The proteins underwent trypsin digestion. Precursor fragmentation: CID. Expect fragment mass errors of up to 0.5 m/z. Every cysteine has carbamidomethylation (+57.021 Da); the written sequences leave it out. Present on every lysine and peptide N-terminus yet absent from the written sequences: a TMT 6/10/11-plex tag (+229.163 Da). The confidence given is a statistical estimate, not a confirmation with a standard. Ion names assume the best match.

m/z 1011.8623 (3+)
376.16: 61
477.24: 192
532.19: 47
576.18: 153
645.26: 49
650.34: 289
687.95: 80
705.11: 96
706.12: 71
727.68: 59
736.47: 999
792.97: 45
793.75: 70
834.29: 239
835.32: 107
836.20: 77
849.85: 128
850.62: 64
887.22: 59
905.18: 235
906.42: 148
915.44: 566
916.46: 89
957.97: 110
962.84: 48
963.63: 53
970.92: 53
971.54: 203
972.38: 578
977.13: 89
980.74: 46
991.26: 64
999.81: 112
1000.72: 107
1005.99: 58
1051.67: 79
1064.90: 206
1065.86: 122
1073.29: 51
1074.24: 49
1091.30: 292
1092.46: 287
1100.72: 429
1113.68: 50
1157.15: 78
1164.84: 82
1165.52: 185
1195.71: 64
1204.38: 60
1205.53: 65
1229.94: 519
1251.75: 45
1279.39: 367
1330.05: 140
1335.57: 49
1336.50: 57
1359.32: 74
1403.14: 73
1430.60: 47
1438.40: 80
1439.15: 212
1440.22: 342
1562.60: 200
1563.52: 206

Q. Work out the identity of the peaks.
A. 736.47 = b12++; 972.38 = b16++; 915.44 = b15++; 1229.94 = b20++; 1100.72 = b18++; 1279.39 = b21++; 1091.30 = y7+; 650.34 = b10++; 834.29 = y5+; 905.18 = y6+; 1563.52 = y11+ M+1; 1064.90 = b17++; 1562.60 = y11+; 477.24 = y2+; 1165.52 = b19++; 576.18 = y3+; 1330.05 = b22++; 849.85 = b14++; 835.32 = y5+ M+1; 705.11 = y4+; 1359.32 = y22++; 1204.38 = y8+; 887.22 = y6-H2O+; 1005.99 = p-H2O+++; 645.26 = b4+; 1335.57 = y9+; 962.84 = b16-H2O++; 532.19 = b3+; 1430.60 = y10-H2O+; 980.74 = y15++; 1251.75 = y20++

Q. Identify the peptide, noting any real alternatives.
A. SSQLNSARPEGDNIMIWAEEVTK
Match confidence: 99%

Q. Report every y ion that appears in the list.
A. y2, y3, y4, y5, y6, y7, y8, y9, y11, y15, y20 and y22.

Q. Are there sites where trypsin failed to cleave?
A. No missed sites.